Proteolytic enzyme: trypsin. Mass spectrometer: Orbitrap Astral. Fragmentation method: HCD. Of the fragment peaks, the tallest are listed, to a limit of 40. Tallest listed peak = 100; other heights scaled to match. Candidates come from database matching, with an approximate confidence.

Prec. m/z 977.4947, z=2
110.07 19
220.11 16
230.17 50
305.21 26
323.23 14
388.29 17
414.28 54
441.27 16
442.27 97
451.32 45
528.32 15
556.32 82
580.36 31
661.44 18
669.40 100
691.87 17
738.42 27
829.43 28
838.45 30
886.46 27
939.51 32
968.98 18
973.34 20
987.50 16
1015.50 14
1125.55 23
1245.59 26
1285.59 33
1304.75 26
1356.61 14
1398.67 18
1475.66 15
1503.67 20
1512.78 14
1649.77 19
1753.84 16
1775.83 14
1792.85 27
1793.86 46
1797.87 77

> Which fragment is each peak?
b3 669.40, b1 442.27, b2 556.32, a1 414.28, y1 451.32, y8 1285.59, y5 939.51, y2 580.36, y4 838.45, b4 829.43, b5 886.46, cleaved tag 305.21, b8 1245.59, y7 1125.55, b10 1503.67, H immonium 110.07, y9 1398.67, prec-NH3^2 968.98, a6 987.50, a2 528.32, b6 1015.50, b9-H2O 1356.61

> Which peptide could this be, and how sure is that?
* [TMTpro]-HNLC[Carbamidomethyl]GETEEEK[TMTpro] [very strong, 99%]

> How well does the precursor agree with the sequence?
The error is -0.5 ppm relative to the theoretical m/z of 977.4952.

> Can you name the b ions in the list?
b1, b2, b3, b4, b5, b6, b8 and b10.